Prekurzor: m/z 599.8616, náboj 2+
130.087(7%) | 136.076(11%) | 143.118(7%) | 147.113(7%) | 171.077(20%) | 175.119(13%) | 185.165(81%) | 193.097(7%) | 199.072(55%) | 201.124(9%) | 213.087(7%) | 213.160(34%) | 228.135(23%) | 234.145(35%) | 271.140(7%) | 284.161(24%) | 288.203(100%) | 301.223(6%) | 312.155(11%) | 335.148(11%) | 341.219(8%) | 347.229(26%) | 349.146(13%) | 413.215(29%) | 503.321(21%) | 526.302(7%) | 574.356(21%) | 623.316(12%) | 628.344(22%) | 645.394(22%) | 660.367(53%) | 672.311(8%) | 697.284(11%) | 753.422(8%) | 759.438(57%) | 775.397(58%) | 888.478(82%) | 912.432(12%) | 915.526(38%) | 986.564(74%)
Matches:
#1 VLAK(+27.99)NAAGVISK	90%
Mods: formylation on K4 | Elemental formula: C53H95N15O16 | Mass error: +0.4 ppm | Explained intensity: 48% | Bond coverage: 10 of 11
Peak assignments: 130.087 [y1-NH3+] | 147.113 [y1+] | 185.165 [a2+] | 201.124 [int IS] | 213.160 [b2+] | 228.135 [int AK(+27.99)] | 234.145 [y2+] | 271.140 [int K(+27.99)N] | 341.219 [int LAK(+27.99)] | 347.229 [y3+] | 413.215 [int AK(+27.99)NA] | 503.321 [y5+] | 574.356 [y6+] | 645.394 [y7+] | 753.422 [b8+] | 759.438 [y8+] | 915.526 [y9+] | 986.564 [y10+]

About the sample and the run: Species sampled: Mus musculus. Conditions of this sample: material: soleus muscle fiber sarcoplasm, laser-microdissected; extract: tryptic digest. The protein sample was treated with trypsin for digestion. Instrument: Q Exactive.